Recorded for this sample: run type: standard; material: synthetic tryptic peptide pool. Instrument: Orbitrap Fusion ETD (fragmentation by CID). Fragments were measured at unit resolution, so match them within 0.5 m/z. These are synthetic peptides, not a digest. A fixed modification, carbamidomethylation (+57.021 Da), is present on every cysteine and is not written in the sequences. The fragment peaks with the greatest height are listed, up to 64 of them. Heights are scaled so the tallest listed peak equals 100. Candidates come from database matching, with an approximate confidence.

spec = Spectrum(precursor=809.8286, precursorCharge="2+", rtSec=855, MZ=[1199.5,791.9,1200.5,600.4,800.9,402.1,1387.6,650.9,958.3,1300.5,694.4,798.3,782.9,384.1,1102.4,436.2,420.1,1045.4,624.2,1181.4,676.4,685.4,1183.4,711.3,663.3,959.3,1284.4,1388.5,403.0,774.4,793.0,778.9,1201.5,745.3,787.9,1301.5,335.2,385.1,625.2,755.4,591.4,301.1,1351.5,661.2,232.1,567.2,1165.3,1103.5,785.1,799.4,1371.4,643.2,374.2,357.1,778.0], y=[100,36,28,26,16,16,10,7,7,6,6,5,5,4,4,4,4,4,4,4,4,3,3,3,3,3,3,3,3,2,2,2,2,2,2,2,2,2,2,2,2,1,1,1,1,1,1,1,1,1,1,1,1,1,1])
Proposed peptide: ACSTPGSCSSGMTSTK [very high, 99%]
PTMs: only the fixed ones | Molecular formula: C60H103N19O27S3 | Calculated mass: 1617.6433 Da | Explained intensity: 77% | Cleavages seen: 13 of 15 | Order not fixed by the main ion series: S14-K16
Identified fragments: 301.1 = b3-H2O; 335.2 = y3; 402.1 = b4-H2O; 403.0 = b4-H2O isotope; 420.1 = b4; 436.2 = y4; 567.2 = y5; 600.4 = y12^2; 624.2 = y6; 625.2 = y6 isotope; 643.2 = b7-H2O; 650.9 = y13^2; 661.2 = b7; 685.4 = y14-H2O^2; 711.3 = y7; 774.4 = y15^2; 798.3 = y8; 799.4 = y8 isotope; 800.9 = parent-H2O^2; 958.3 = y9; 959.3 = y9 isotope; 1045.4 = y10; 1102.4 = y11; 1103.5 = y11 isotope; 1181.4 = y12-H2O; 1183.4 = b12; 1199.5 = y12; 1200.5 = y12 isotope; 1284.4 = b13; 1300.5 = y13; 1301.5 = y13 isotope; 1387.6 = y14; 1388.5 = y14 isotope